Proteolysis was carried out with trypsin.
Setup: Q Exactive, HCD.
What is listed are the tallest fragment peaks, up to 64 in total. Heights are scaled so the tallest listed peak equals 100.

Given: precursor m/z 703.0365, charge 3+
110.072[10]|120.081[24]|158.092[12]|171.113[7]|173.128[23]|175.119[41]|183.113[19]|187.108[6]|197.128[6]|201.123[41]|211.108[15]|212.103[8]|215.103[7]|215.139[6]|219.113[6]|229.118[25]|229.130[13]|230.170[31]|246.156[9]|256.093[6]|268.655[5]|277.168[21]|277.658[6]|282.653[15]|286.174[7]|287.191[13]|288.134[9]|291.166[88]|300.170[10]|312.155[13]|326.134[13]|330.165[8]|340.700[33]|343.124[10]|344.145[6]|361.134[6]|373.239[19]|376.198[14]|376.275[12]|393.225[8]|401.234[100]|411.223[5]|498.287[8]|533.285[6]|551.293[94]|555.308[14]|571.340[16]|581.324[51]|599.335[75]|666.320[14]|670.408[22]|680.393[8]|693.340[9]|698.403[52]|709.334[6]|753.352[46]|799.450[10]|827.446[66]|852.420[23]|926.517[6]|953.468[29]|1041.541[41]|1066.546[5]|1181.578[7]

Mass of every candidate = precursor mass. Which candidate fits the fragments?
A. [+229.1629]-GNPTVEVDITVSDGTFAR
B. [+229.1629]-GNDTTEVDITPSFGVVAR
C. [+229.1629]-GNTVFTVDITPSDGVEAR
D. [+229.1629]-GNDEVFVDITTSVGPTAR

A, that is, [+229.1629]-GNPTVEVDITVSDGTFAR. Matched b and y ions by option: 18 for A, 5 for B, 4 for C and 4 for D.

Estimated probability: 0.99
Annotated peaks: imm(F) 120.08; y1-NH3 158.09; internal-TV-CO 173.13; y1 175.12; internal-TV-H2O 183.11; internal-VS 187.11; internal-IT-H2O 197.13; internal-TV 201.12; internal-VE-H2O 211.11; internal-NP 212.10; internal-VD 215.10; internal-IT 215.14; internal-FA 219.11; internal-VE 229.12; y2-NH3 229.13; tag ion 230.17; y2 246.16; b1 287.19; internal-TVE-H2O 312.16; internal-EVD-H2O 326.13; internal-TVE 330.17; internal-EVD 344.15; internal-SDGT 361.13; a2 373.24; y3-NH3 376.20; y3 393.23; b2 401.23; b3 498.29; y5-H2O 533.29; y5 551.29; a4 571.34; b4-H2O 581.32; b4 599.34; y6 666.32; a5 670.41; b5-H2O 680.39; b5 698.40; y7 753.35; a6 799.45; b6 827.45; y8 852.42; b7 926.52; y9 953.47; b8 1041.54; y10 1066.55; y11 1181.58